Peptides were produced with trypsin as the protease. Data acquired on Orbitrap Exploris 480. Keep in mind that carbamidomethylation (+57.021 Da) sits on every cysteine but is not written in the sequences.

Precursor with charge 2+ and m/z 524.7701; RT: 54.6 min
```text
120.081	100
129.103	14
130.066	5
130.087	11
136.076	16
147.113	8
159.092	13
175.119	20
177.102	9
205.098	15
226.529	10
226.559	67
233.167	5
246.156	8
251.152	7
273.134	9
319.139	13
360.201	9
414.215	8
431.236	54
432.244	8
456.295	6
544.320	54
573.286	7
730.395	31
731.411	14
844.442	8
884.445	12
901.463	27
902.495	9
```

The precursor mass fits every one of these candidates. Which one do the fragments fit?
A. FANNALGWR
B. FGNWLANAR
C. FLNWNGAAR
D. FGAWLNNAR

B, sequence FGNWLANAR. The b and y ion matches total 2 for A, 10 for B, 3 for C and 6 for D.

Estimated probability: 99%
Peaks accounted for:
175.12  y1 +R
246.16  y2 +A
360.20  y3 +N
431.24  y4 +A
544.32  y5 +L
730.40  y6 +W
844.44  y7 +N
901.46  y8 +G
205.10  b2 +FG
319.14  b3 +N
414.22  y4-NH3
884.45  y8-NH3
177.10  a2
120.08  immonium F
159.09  immonium W